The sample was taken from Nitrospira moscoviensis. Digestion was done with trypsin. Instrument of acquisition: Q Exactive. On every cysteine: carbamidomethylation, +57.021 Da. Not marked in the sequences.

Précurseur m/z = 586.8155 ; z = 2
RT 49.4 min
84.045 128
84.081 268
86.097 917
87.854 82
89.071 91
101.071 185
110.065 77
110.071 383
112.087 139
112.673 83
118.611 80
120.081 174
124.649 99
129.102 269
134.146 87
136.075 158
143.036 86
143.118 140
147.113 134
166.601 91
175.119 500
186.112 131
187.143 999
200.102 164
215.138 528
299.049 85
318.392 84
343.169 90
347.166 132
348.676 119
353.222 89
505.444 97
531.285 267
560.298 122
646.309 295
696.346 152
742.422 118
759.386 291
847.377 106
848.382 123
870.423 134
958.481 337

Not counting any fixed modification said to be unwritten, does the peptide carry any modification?
Negative.

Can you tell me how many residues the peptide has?
Length: 11 residues.

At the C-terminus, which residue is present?
The residue is arginine (R).

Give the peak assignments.
84.045 Imm-Q-NH3; 86.097 Imm-L/I; 101.071 Imm-Q; 112.087 Imm-R-NH3; 175.119 y1; 187.143 a2; 200.102 internal AQ; 215.138 b2; 347.166 y3; 531.285 y5; 646.309 y6; 696.346 b7-NH3; 759.386 y7; 870.423 y8-NH3; 958.481 y9

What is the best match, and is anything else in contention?
TLAQLDAIGDR, 0.99